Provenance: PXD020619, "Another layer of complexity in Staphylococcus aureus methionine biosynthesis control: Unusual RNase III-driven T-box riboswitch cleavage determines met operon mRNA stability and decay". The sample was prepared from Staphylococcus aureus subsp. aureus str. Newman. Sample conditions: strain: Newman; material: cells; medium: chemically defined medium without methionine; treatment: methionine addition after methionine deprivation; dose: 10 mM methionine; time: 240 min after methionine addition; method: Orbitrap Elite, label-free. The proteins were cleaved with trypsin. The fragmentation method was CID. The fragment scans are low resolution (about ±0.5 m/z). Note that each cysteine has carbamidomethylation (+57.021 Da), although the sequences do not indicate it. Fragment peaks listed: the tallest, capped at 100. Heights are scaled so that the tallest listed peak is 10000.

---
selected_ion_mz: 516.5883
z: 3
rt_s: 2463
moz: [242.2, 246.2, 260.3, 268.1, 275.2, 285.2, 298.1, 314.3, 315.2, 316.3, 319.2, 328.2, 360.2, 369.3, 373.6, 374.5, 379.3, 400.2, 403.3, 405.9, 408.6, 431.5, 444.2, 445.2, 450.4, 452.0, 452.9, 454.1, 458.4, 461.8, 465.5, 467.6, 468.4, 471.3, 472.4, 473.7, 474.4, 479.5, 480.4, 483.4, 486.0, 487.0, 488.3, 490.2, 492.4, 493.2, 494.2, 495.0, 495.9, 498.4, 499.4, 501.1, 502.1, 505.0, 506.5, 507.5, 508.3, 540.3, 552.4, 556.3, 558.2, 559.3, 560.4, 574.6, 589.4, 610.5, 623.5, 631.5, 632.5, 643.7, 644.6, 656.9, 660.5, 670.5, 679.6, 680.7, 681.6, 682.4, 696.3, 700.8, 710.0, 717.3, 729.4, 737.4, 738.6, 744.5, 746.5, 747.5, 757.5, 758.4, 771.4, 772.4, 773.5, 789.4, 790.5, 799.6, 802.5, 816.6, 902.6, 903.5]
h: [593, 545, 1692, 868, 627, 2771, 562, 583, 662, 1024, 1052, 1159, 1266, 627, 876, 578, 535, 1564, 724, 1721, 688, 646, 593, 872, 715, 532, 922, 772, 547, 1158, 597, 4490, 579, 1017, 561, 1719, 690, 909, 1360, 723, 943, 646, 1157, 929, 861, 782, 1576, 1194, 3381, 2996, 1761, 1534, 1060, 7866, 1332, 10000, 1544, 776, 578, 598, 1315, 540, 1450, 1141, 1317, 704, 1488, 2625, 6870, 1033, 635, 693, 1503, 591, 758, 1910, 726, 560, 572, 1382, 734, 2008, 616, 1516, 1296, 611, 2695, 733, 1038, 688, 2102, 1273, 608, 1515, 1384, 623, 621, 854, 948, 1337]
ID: FHDGTPFDADAVKK
Confidence in the match: 99%
Monoisotopic mass: 1546.7416 Da | Mass error: +0.9 ppm | Intensity explained: 25% | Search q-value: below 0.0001 | Organism: Staphylococcus aureus | Order not shown by the fragments: G4-T5, A11-V12
Annotated peaks: {"632.5": "y_12++", "467.6": "y_13+++", "495.9": "y_9++", "285.2": "b_2+", "746.5": "y_7+", "631.5": "y_6+", "400.2": "b_3+", "560.4": "y_5+", "558.2": "b_5+", "328.2": "b_6++", "445.2": "y_4+", "540.3": "b_5-H2O+", "747.5": "y_7+ isotope", "275.2": "y_2+", "802.5": "b_7+", "552.4": "b_10++", "559.3": "b_5+ isotope"}